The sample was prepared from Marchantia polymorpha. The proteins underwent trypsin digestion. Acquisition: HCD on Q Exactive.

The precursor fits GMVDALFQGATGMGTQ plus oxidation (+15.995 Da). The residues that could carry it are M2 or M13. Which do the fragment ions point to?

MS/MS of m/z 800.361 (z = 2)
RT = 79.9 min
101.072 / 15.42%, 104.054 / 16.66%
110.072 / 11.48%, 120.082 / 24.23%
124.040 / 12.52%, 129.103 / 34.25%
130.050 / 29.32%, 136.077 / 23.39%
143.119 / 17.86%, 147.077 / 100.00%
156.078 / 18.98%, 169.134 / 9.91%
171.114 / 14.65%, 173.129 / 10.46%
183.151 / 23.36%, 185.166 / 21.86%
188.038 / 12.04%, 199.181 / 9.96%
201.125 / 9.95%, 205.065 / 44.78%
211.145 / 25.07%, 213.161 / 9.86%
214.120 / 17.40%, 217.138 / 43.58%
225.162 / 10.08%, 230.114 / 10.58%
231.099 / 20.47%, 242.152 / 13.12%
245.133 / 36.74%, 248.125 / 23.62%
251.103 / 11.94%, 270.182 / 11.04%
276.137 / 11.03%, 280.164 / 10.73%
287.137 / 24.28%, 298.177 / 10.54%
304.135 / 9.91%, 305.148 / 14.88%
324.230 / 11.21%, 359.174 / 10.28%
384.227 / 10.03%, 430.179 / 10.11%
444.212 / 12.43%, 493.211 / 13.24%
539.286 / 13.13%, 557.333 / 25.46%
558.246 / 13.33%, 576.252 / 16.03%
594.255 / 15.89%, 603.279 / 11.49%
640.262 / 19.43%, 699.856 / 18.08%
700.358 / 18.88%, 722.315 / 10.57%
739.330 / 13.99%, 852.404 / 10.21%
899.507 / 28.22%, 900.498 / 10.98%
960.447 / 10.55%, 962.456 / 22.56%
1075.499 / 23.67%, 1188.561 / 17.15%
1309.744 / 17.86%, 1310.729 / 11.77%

There is a fit between b2 at 205.065, y5 at 493.211 and y6 at 594.255 and M2, and none between b2 at 205.065, y5 at 493.211 and y6 at 594.255 and M13. Result: site M2, GM[Oxidation]VDALFQGATGMGTQ.

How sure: near certain, 99%
Annotation: 147.077 = y1; 248.125 = y2; 305.148 = y3; 493.211 = y5; 594.255 = y6; 722.315 = y8; 205.065 = b2; 304.135 = b3; 603.279 = b6; 130.050 = y1-NH3; 230.114 = y2-H2O; 231.099 = y2-NH3; 287.137 = y3-H2O; 576.252 = y6-H2O; 539.286 = b6-CH4SO; 276.137 = a3; 101.072 = imm Q; 104.054 = imm M; 120.082 = imm F